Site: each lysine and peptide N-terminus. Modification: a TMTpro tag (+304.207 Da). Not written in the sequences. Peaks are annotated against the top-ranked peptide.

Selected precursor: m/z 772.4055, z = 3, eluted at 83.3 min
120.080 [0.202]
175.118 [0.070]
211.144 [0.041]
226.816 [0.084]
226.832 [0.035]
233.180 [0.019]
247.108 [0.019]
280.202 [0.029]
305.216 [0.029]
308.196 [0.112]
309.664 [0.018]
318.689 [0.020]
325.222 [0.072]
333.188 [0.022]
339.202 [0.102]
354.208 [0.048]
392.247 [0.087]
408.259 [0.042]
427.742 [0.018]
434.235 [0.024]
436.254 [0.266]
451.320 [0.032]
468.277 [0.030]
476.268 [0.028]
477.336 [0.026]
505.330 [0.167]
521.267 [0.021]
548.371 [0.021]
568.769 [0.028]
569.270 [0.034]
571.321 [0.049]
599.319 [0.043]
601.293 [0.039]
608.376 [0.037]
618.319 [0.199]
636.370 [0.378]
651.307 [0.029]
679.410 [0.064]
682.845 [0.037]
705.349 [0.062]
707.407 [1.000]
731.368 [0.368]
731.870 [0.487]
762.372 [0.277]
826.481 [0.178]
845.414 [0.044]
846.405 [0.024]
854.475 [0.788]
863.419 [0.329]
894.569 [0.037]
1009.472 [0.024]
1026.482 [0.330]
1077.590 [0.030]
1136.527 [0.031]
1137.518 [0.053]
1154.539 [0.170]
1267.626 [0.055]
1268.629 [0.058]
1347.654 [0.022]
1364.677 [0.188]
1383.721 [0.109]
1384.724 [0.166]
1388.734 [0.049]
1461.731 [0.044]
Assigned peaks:
- y1 +R, 175.118
- y3 +AS, 333.188
- y4 +T, 434.235
- y5 +S, 521.267
- y6 +P, 618.319
- y6^2, 309.664
- y7 +S, 705.349
- y8 +G, 762.372
- y9 +T, 863.419
- y10 +Y, 1026.482
- y11 +Q, 1154.539
- y12 +L, 1267.626
- y13 +P, 1364.677
- y13^2, 682.845
- y14 +P, 1461.731
- y14^2, 731.368
- b1 +S, 392.247
- b2 +L, 505.330
- b3 +M, 636.370
- b4 +A, 707.407
- b5 +F, 854.475
- y6-17, 601.293
- y9-18, 845.414
- y11-18, 1136.527
- y11-17, 1137.518
- y11-18^2, 568.769
- y13-17, 1347.654
- a2, 477.336
- a3, 608.376
- a4, 679.410
- a5, 826.481
- internal PL, 211.144
- internal PPL, 308.196
- internal PLQ, 339.202
- internal PPLQ, 436.254
- internal PPLQY, 599.319
- imm. F, 120.080
- whole tag, 305.216
- y11-18^2 isotope, 569.270
- y14^2 isotope, 731.870
- y12 isotope, 1268.629
Candidates, best first:
1) SLMAFPPLQYTGSPSTASR - almost certain, 99%
Mods: only the fixed ones | Molecular formula: C97[13C]7H164N24[15N]2O31S | Calculated monoisotopic mass: 2314.1952 Da | Bonds covered: 17 of 18 | Taxon: Bdellovibrio bacteriovorus | Observed mass: 2314.195 Da | Residues the ladder does not order: A17-S18

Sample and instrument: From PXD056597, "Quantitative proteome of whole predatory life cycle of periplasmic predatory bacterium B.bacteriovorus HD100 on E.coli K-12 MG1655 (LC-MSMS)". Sample from Bdellovibrio bacteriovorus HD100. The proteins were cleaved with trypsin. Instrument of acquisition: Orbitrap Fusion Lumos.